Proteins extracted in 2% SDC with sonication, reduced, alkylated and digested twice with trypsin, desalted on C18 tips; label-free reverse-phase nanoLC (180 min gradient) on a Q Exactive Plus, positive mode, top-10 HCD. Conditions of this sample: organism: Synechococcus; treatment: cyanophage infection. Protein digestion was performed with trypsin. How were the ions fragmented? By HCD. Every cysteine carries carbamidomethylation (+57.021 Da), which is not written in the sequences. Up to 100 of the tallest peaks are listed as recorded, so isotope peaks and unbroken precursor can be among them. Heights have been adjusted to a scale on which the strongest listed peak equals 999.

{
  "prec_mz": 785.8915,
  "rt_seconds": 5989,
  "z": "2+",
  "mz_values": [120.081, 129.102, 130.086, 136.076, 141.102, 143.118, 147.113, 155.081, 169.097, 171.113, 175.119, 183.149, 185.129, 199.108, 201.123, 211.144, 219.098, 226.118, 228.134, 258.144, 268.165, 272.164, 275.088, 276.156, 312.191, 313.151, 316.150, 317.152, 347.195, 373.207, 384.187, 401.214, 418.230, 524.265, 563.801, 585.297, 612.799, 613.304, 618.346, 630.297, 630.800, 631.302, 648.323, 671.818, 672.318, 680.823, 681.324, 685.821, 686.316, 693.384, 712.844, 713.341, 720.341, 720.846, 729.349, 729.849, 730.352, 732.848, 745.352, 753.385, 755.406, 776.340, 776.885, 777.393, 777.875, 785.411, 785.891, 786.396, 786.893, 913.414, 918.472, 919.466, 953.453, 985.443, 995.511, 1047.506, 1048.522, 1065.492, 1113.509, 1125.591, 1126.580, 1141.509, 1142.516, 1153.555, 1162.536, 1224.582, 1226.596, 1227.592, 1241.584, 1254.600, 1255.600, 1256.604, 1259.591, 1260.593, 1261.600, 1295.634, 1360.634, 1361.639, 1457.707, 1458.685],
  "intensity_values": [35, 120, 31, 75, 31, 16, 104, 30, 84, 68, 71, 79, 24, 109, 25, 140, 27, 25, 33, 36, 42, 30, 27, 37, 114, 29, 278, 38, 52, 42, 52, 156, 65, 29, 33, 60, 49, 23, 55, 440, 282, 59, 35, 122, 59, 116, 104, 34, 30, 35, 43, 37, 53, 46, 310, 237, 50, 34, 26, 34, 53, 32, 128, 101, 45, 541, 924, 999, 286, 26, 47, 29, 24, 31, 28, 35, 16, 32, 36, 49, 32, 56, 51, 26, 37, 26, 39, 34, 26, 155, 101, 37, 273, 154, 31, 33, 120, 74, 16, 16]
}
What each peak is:
129.102: y1-H2O
130.086: y1-NH3
136.076: immonium Y
147.113: y1
171.113: int PT-CO
183.149: a2
185.129: int IA
199.108: int PT
201.123: int SI
211.144: b2
258.144: y2-H2O
276.156: y2
312.191: b3
347.195: y3
418.230: y4
524.265: b5
612.799: b11²⁺
613.304: b11²⁺+i
618.346: y6
630.297: y11²⁺
630.800: y11²⁺+i
631.302: y11²⁺+2i
648.323: b12²⁺
671.818: y12-H2O²⁺
672.318: y12-H2O²⁺+i
680.823: y12²⁺
681.324: y12²⁺+i
712.844: b13²⁺
713.341: b13²⁺+i
720.341: y13-H2O²⁺
720.846: y13-H2O²⁺+i
729.349: y13²⁺
729.849: y13²⁺+i
730.352: y13²⁺+2i
755.406: y7
776.885: prec-H2O²⁺
777.393: prec-H2O²⁺+i
785.891: prec²⁺
786.396: prec²⁺+i
786.893: prec²⁺+2i
918.472: y8
953.453: b8
1047.506: y9
1153.555: b10
1162.536: y10
1224.582: b11
1241.584: y11-H2O
1259.591: y11
1260.593: y11+i
1261.600: y11+2i
1295.634: b12
1360.634: y12
1361.639: y12+i
1457.707: y13
Peptide call: IPTPDEYHSIAAEK, probability 99%
Molecular formula: C70H107N17O24
Theoretical neutral mass: 1569.7675 Da
Matched intensity: 71%